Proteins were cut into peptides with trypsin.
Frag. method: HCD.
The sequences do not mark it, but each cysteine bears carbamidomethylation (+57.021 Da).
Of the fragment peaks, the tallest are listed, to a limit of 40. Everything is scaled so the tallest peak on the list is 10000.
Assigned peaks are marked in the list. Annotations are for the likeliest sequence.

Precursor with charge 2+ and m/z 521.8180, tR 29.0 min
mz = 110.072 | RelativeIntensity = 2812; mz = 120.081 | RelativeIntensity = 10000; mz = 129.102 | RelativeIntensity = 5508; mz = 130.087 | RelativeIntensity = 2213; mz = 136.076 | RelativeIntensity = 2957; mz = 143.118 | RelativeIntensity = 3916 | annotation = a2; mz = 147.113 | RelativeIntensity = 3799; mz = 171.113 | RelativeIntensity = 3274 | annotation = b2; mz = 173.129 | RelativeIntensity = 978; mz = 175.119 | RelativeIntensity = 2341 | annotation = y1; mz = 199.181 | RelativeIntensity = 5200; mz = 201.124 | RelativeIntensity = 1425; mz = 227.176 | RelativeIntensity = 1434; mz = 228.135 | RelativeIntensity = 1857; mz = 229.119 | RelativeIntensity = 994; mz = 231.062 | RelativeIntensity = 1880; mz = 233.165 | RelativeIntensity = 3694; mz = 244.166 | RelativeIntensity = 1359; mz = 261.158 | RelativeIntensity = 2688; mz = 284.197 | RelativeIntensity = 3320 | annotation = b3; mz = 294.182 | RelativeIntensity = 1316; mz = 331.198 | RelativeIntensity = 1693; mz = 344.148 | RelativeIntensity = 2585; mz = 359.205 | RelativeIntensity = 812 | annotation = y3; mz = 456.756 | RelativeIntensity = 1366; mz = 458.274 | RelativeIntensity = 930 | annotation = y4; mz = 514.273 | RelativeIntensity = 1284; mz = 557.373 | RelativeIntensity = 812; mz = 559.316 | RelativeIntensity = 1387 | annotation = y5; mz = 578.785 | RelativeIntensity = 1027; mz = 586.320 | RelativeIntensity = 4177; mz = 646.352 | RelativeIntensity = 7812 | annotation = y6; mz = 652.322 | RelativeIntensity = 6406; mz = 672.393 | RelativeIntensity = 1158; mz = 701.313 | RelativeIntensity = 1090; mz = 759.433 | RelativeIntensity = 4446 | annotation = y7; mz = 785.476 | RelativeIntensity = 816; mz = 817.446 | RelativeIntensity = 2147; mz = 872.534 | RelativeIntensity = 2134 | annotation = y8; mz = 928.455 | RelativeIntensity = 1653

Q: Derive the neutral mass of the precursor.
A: 1041.621 Da, calculated as (m/z − 1.00728) × 2.

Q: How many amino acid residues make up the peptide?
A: Length: 10 residues.

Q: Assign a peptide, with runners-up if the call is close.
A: GILLSTVSPR
Match confidence: very high, 99%

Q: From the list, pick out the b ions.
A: b2 and b3.